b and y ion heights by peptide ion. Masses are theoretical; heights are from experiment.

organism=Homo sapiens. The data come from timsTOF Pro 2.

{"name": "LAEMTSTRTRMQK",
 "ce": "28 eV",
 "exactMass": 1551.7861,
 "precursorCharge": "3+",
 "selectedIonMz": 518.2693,
 "mz_array": [314.1711,445.2115,504.2744,546.2592,554.7982,620.3185,633.2913,684.8398,703.8476,720.3583,920.5095],
 "intensity_array": [18,14,8,8,33,35,15,100,3,45,7],
 "label": ["b3+","b4+","y8++","b5+","y9++","y10++","b6+","y11++","b12++","y12++","y7+"]}

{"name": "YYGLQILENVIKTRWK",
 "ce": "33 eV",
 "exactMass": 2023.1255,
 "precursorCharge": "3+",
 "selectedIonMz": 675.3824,
 "mz_array": [327.1339,384.1554,489.2932,497.2395,522.8193,587.3406,590.3409,625.2980,643.8826,700.4246,718.4359,738.3821,764.4539,768.4271,820.9960,831.5200,849.5067,851.4662,930.5883,931.0383,1044.6312,1193.6201,1286.7579],
 "intensity_array": [40,92,36,30,56,63,54,50,60,22,45,34,43,27,61,25,100,69,19,31,46,19,18],
 "label": ["b2+","b3+","y3+","b4+","y8++","y9++","y4+","b5+","y10++","y11++","y5+","b6+","y12++","b13++","y13++","y6+","y14++","b7+","y7+","y15++","y8+","b10+","y10+"]}

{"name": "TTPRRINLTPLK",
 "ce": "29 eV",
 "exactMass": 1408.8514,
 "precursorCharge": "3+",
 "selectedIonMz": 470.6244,
 "mz_array": [357.2496,420.2459,476.7880,527.3118,571.3813,575.8382,632.3802,654.9092,685.4243,798.5084,1150.6691],
 "intensity_array": [14,12,22,100,10,14,17,10,9,5,18],
 "label": ["y3+","b7++","b8++","b9++","y5+","b10++","b11++","y11++","y6+","y7+","b10+"]}

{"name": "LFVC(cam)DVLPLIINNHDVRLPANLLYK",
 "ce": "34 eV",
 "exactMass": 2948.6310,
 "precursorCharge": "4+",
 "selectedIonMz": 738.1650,
 "mz_array": [261.1598,310.1761,360.2282,593.8690,635.2858,734.3542,818.4771,833.9548,847.4382,890.4968,931.5612,947.0389,1003.5809,1052.1073,1057.5751,1108.6493,1158.1836,1170.6592,1186.7307,1215.6970,1295.7123,1648.8879],
 "intensity_array": [42,64,52,100,70,68,84,48,30,39,16,71,35,81,52,71,31,22,35,33,46,5],
 "label": ["b2+","y2+","b3+","y10++","b5+","b6+","y7+","y14++","b7+","y15++","y8+","y16++","y17++","y18++","b9+","y19++","y20++","b10+","y10+","y21++","y22++","b14+"]}

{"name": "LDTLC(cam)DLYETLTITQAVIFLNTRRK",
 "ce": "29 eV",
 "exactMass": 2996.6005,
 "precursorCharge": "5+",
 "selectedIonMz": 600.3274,
 "mz_array": [443.2500,524.3247,573.8589,609.3775,674.4056,718.3076,723.9306,831.3917,887.5385,938.0624,1123.4976],
 "intensity_array": [58,69,91,100,78,92,86,56,79,75,43],
 "label": ["b4+","y8++","y9++","y10++","y5+","b6+","y12++","b7+","y15++","y16++","b9+"]}

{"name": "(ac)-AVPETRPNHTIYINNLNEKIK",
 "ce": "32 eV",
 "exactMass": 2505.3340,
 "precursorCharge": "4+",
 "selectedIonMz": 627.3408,
 "mz_array": [388.2918,486.7773,517.3344,540.2664,543.3193,573.2885,629.8306,631.3774,711.3622,731.9169,744.4614,824.9257,858.5043,881.9472,972.5472,1034.5685,1044.5221,1085.6313,1099.0898,1248.6947,1361.7787],
 "intensity_array": [43,48,39,35,15,50,12,100,10,41,35,56,10,42,55,42,19,23,56,33,38],
 "label": ["y3+","y8++","y4+","b5+","y9++","b10++","b11++","y5+","b12++","y12++","y6+","b14++","y7+","b15++","y8+","y17++","b9+","y9+","y18++","y10+","y11+"]}

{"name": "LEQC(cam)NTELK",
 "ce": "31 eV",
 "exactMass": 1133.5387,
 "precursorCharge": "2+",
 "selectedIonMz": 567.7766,
 "mz_array": [260.1969,371.1925,389.2395,490.2871,531.2231,604.3301,764.3607,875.3564,892.4193,988.4404,1021.4619],
 "intensity_array": [52,28,55,53,44,74,35,49,69,27,100],
 "label": ["y2+","b3+","y3+","y4+","b4+","y5+","y6+","b7+","y7+","b8+","y8+"]}